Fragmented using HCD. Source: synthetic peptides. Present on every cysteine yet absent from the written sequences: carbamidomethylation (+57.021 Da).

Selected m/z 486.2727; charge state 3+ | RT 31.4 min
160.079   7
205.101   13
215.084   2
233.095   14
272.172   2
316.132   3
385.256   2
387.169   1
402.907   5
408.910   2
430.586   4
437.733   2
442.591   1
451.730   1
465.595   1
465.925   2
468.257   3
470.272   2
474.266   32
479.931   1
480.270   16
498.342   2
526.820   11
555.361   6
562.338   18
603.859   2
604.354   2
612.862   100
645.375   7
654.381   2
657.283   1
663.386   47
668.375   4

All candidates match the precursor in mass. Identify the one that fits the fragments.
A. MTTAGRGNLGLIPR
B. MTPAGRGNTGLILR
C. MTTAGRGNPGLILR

MTTAGRGNLGLIPR, listed as A. Counting the matched b and y ions gives 10 for A, 3 for B and 5 for C.

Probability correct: 99%
Peak assignments: y2 (272.172), y3 (385.256), y4 (498.342), y5 (555.361), y10^2 (526.820), y11^2 (562.338), y12^2 (612.862), y12^3 (408.910), y13^2 (663.386), y13^3 (442.591), b2 (233.095), b9^2 (451.730), y12-18^2 (603.859), y12-17^2 (604.354), y13-18^2 (654.381), b2-18 (215.084), b3-18 (316.132), b4-18 (387.169), a2 (205.101), prec-18^3 (480.270)